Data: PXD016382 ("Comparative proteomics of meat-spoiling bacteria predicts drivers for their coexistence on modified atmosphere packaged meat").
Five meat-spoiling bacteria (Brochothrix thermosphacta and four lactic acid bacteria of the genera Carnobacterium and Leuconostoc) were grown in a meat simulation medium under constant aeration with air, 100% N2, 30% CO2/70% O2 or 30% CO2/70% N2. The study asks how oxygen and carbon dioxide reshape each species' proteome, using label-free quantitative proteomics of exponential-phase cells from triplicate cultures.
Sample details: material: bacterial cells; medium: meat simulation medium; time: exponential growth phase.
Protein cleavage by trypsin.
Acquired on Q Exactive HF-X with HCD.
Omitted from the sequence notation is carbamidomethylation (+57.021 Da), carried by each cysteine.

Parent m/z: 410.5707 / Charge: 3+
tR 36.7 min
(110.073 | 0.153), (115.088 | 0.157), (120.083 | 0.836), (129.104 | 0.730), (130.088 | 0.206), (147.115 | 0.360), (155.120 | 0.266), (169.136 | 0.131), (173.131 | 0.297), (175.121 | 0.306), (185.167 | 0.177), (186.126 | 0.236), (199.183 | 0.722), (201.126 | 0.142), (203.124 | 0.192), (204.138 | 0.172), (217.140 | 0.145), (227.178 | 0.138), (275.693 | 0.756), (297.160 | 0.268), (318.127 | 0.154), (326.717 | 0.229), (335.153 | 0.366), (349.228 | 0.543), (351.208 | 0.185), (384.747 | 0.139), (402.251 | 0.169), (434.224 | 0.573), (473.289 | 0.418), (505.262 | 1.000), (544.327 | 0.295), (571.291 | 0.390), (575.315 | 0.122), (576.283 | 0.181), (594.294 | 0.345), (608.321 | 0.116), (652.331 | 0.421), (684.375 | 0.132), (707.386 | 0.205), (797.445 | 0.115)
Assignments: 175.12 is y1 +R, 335.15 is y2 +C, 434.22 is y3 +V, 505.26 is y4 +A, 652.33 is y5 +F, 318.13 is y2-NH3, 351.21 is b3-NH3, 120.08 is Imm-F
Leading candidate: (-17.03)-QKKPIFAVCR (confident)
Molecular formula: C56H92N16O13S
Precursor mass error: +12.4 ppm
Matched intensity: 31%
Residues whose order the peaks leave open: Q1-I5
Probable second peptide in the scan: ERVGELAANIR/3 at m/z 409.90, with 402.25 is y3, 473.29 is y4, 544.33 is y5, 571.29 is b5, 684.38 is b6